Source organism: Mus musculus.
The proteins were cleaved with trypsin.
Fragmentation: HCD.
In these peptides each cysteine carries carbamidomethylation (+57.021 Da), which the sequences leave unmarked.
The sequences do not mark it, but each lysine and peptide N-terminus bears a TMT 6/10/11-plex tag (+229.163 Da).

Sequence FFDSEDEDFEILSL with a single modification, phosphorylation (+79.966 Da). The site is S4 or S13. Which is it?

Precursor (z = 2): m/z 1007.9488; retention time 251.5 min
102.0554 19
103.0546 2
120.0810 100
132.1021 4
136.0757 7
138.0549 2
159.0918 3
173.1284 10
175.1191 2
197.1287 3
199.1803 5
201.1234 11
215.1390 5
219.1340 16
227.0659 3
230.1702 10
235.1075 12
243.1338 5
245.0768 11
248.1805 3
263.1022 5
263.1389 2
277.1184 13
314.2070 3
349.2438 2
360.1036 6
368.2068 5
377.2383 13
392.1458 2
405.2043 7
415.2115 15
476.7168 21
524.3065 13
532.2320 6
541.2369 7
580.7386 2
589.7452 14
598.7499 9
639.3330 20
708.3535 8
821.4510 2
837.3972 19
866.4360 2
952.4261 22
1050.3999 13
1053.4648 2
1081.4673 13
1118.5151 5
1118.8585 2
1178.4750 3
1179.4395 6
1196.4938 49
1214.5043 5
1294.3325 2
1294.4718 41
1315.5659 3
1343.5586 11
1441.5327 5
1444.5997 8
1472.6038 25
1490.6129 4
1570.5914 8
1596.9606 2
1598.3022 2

The modified site is S4, giving FFDS[Phospho]EDEDFEILSL. Placement on S4 fits y(2) at 219.1340, b(6) at 1050.3999 and b(8) at 1294.4718; placement on S13 does not.

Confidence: 99%
Annotation: 102.0554 E immonium; 120.0810 F immonium; 132.1021 y(1); 201.1234 y(2)-H2O; 215.1390 int(EI-CO); 219.1340 y(2); 227.0659 int(ED-H2O); 230.1702 cleaved tag; 235.1075 int(FD-CO); 243.1338 int(EI); 245.0768 int(ED); 263.1022 int(FD); 277.1184 int(FE); 314.2070 y(3)-H2O; 349.2438 a(1); 360.1036 int(DED); 377.2383 b(1); 392.1458 int(EDF); 524.3065 b(2); 639.3330 b(3); 708.3535 b(4)-H3PO4; 837.3972 b(5)-H3PO4; 952.4261 b(6)-H3PO4; 1050.3999 b(6); 1081.4673 b(7)-H3PO4; 1179.4395 b(7); 1196.4938 b(8)-H3PO4; 1294.4718 b(8); 1343.5586 b(9)-H3PO4; 1441.5327 b(9); 1472.6038 b(10)-H3PO4; 1570.5914 b(10)